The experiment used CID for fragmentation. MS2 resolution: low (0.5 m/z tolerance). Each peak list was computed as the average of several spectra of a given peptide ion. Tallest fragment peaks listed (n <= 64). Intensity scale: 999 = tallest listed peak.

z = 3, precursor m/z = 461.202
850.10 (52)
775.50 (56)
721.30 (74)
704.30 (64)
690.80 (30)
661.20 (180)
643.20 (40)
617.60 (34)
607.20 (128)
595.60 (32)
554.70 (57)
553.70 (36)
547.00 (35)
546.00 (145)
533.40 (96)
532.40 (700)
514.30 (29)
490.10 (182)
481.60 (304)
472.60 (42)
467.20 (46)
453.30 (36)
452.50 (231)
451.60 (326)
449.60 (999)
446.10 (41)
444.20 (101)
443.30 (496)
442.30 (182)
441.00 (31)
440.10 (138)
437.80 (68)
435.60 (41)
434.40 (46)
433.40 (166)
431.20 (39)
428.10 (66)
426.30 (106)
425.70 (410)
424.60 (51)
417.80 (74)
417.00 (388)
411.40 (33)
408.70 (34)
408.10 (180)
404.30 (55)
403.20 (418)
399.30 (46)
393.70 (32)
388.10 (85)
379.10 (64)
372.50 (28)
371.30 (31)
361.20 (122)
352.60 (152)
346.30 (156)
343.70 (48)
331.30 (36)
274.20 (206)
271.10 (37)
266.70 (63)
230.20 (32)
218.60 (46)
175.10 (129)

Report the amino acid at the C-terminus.
That is arginine (R).

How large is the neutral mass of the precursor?
1380.584 Da, from (m/z − 1.00728) × 3.

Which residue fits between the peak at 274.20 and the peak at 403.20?
The gap amounts to 129.00; the matching residue is glutamate (E) at residue mass 129.04.

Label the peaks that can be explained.
175.10 [y1], 274.20 [y2], 403.20 [y3], 532.40 [y4], 661.20 [y5], 331.30 [y5²⁺], 388.10 [y6²⁺], 553.70 [y9²⁺], 607.20 [b5], 721.30 [b6], 361.20 [b6²⁺], 425.70 [b7²⁺], 490.10 [b8²⁺], 554.70 [b9²⁺], 514.30 [y4-H2O], 352.60 [b6-NH3²⁺ or b6-H2O²⁺], 404.30 [y3+i], 533.40 [y4+i]

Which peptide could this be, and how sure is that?
* M(+15.99)KDTDNEEEVR [99%]